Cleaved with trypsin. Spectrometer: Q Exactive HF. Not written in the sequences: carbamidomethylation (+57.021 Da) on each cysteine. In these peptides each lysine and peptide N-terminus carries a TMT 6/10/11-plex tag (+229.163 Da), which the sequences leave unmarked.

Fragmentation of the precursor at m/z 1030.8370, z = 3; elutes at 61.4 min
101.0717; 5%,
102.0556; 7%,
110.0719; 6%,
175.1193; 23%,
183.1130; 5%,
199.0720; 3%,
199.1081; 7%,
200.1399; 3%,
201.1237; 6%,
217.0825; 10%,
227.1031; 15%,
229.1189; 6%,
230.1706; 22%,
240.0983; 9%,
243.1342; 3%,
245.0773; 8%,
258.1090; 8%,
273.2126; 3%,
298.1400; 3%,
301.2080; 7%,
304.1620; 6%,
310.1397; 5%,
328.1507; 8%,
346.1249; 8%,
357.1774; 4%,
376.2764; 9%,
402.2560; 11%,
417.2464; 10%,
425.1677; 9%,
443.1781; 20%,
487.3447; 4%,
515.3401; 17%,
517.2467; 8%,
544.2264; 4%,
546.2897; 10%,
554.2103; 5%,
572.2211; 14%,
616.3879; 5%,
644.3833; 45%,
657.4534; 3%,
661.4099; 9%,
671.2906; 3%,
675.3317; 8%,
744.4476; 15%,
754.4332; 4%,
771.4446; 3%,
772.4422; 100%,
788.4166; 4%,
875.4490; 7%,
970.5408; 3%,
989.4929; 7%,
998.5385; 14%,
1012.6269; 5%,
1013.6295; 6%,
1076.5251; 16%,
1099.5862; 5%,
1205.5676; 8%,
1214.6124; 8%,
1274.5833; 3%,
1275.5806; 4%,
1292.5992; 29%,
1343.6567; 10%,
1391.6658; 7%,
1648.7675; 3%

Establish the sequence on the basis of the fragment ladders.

Given a precursor m/z of 1030.8370 and a charge of 3+, the neutral mass equals 3089.489 Da.

Start at 19.018 (water plus a proton) and follow the y series from the C-terminus:
y1 175.1193: +156.1015 = R
y2 304.1620: +129.0427 = E
y3 417.2464: +113.0844 = L/I
y4 546.2897: +129.0433 = E
y5 675.3317: +129.0420 = E
y6 788.4166: +113.0849 = L/I
y7 875.4490: +87.0324 = S
y8 989.4929: +114.0439 = N
y9 1076.5251: +87.0322 = S
y10 1205.5676: +129.0425 = E
y11 1292.5992: +87.0316 = S
y12 1391.6658: +99.0666 = V
y14 1648.7675: +257.1017 = a gap (could be A + W, or C(+57.02) + P, or E + Q, in either order)
Difference between MH+ and the last y ion: 1441.73 = a gap of unknown composition

b series, N-terminal residue first, counted from a proton (1.007):
b1 301.2080: +300.2007 = A with the terminal +229.16
b2 402.2560: +101.0480 = T
b3 515.3401: +113.0841 = L/I
b4 644.3833: +129.0432 = E
b5 772.4422: +128.0589 = Q
b7 998.5385: +226.0963 = a gap (could be E + P, in either order)
b8 1099.5862: +101.0477 = T
b9 1214.6124: +115.0262 = D
b10 1343.6567: +129.0443 = E

Joining the ladders at b 1343.6567 and y 1648.7675: 99.08 = V

So far the sequence reads ATLEQ{226.0963}TDEV{257.1017}VSESNSLEELER, with masses in place of the unread parts. L = Leu or Ile.

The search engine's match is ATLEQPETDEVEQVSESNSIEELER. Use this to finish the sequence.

- PE: calculated 226.095, observed 226.0963
- EQ: calculated 257.101, observed 257.1017
Its calculated mass is 3089.473 Da, and the precursor gives 3089.489.

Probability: 99%
Ion assignments: 175.1193 is y1 | 304.1620 is y2 | 417.2464 is y3 | 546.2897 is y4 | 675.3317 is y5 | 788.4166 is y6 | 875.4490 is y7 | 989.4929 is y8 | 1076.5251 is y9 | 1205.5676 is y10 | 1292.5992 is y11 | 1391.6658 is y12 | 1648.7675 is y14 | 301.2080 is b1 | 402.2560 is b2 | 515.3401 is b3 | 644.3833 is b4 | 772.4422 is b5 | 998.5385 is b7 | 1099.5862 is b8 | 1214.6124 is b9 | 1343.6567 is b10 | 1274.5833 is y11-H2O | 1275.5806 is y11-NH3 | 754.4332 is b5-H2O | 273.2126 is a1 | 487.3447 is a3 | 616.3879 is a4 | 744.4476 is a5 | 970.5408 is a7 | 183.1130 is int(SI-H2O) | 199.0720 is int(TD-H2O) | 199.1081 is int(PE-CO) | 201.1237 is int(SI) | 217.0825 is int(TD) | 227.1031 is int(PE) | 229.1189 is int(EV) | 240.0983 is int(EQ-H2O) | 243.1342 is int(LE) | 245.0773 is int(DE) | 258.1090 is int(EQ) | 310.1397 is int(PET-H2O) | 328.1507 is int(PET) | 346.1249 is int(ETD) | 357.1774 is int(VEQ) | 443.1781 is int(PETD) | 572.2211 is int(PETDE) | 671.2906 is int(PETDEV) | 101.0717 is imm(Q) | 102.0556 is imm(E) | 230.1706 is whole tag